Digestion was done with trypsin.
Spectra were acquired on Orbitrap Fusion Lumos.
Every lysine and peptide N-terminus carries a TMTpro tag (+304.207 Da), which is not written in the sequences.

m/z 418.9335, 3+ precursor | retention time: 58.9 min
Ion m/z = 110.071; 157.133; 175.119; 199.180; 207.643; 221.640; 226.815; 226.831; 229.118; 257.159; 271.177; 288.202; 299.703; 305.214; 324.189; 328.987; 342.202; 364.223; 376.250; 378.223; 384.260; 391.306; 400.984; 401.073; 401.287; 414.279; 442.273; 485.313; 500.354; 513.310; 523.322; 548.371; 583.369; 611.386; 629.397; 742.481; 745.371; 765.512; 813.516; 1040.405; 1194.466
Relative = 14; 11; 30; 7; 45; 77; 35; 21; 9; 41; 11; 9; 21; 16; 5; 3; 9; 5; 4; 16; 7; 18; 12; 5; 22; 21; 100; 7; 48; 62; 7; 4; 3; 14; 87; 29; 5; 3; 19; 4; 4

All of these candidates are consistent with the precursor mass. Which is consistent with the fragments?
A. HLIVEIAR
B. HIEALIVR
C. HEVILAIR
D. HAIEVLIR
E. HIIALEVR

Selected: D, HAIEVLIR. The counts of b and y ions that match are 5 for A, 6 for B, 5 for C, 12 for D and 4 for E.

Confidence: 0.99
Peak annotations: 110.071 is Imm-H | 175.119 is y1 | 221.640 is b1++ | 229.118 is int(EV) | 257.159 is b2++ | 271.177 is y2-NH3 | 288.202 is y2 | 305.214 is tag ion | 324.189 is int(IEV-H2O) | 342.202 is int(IEV) | 378.223 is b4++ | 384.260 is y3-NH3 | 401.287 is y3 | 414.279 is a1 | 442.273 is b1 | 485.313 is a2 | 500.354 is y4 | 513.310 is b2 | 611.386 is y5-H2O | 629.397 is y5 | 742.481 is y6 | 813.516 is y7